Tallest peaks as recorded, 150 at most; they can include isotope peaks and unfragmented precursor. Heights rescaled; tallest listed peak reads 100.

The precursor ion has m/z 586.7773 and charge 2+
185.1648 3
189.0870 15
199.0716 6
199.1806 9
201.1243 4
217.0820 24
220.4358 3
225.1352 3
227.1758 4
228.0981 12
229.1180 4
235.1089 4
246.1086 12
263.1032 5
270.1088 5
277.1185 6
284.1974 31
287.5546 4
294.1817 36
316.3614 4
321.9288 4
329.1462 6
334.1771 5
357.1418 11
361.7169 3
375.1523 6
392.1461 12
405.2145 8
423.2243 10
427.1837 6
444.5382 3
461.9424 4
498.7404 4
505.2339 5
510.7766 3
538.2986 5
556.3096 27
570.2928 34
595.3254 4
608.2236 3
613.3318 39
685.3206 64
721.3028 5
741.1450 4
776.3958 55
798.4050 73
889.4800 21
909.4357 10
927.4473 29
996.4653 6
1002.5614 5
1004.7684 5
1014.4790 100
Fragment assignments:
189.0870  internal SE-CO
199.0716  internal SE-H2O
201.1243  internal ID-CO
217.0820  internal SE
228.0981  b3-H2O+
229.1180  internal ID
235.1089  internal DF-CO
246.1086  b3+
263.1032  internal DF
277.1185  internal FE
294.1817  y2+
357.1418  b4-H2O+
375.1523  b4+
392.1461  internal DFE
405.2145  y3-H2O+
423.2243  y3+
498.7404  y8-H2O++
505.2339  internal EIDF
570.2928  y4+
685.3206  y5+
798.4050  y6+
909.4357  y7-H2O+
927.4473  y7+
996.4653  y8-H2O+
1014.4790  y8+
Peptide: SASEIDFEFK
Est. probability: 99%
Mods: none; Molecular formula: C53H77N11O19; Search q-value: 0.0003; From protein: Acetyl-CoA carboxylase (ACC1, Q00955); Location: 428-437; Species: Saccharomyces cerevisiae; Measured neutral mass: 1171.540 Da

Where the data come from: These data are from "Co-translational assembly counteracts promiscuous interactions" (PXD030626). organism=Saccharomyces cerevisiae. Strep-Tactin affinity pull-down eluates reduced (TCEP), alkylated (IAA), S-trap tryptic digestion, OASIS desalting; nano-LC C18 (50 cm) 90 min gradient, data-dependent HCD on Orbitrap Fusion Lumos. The sample: material: affinity pull-down eluate. The peptides result from digestion with trypsin. Instrument = Orbitrap Fusion Lumos. Where isotope peaks gave a fragment's charge, it was converted to its singly charged m/z.